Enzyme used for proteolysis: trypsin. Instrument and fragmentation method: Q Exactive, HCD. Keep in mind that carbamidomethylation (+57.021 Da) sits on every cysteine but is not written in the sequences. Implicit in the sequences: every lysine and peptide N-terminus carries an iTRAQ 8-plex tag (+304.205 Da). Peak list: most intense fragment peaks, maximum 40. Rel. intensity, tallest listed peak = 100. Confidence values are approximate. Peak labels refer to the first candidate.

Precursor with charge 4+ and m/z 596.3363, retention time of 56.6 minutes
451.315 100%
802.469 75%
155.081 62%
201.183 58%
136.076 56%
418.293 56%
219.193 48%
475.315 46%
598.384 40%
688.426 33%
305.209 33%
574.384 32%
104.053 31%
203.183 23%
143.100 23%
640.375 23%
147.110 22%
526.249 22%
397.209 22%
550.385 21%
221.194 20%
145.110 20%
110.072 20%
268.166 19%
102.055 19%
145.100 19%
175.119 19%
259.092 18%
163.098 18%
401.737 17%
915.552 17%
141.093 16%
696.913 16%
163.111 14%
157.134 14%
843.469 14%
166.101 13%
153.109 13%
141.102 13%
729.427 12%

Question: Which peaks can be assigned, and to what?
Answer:
| m/z | ion |
|---|---|
| 451.315 | y1 +K |
| 598.384 | y2 +F |
| 729.427 | y3 +M |
| 843.469 | y4 +N |
| 418.293 | b1 +L |
| 475.315 | b2 +G |
| 574.384 | b3 +V |
| 688.426 | b4 +N |
| 802.469 | b5 +N |
| 915.552 | b6 +I |
| 268.166 | int(IPG) |
| 397.209 | int(PGIE) |
| 526.249 | int(PGIEE) |
| 102.055 | imm. E |
| 104.053 | imm. M |
| 305.209 | whole tag |

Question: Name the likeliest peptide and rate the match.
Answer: LGVNNIPGIEEVNMFK
Probability: 0.99

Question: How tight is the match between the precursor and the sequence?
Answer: The theoretical m/z is 596.3382, which gives an error of -3.2 ppm.

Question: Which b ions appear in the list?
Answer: b1, b2, b3, b4, b5 and b6.

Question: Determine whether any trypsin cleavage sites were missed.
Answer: Count: 0.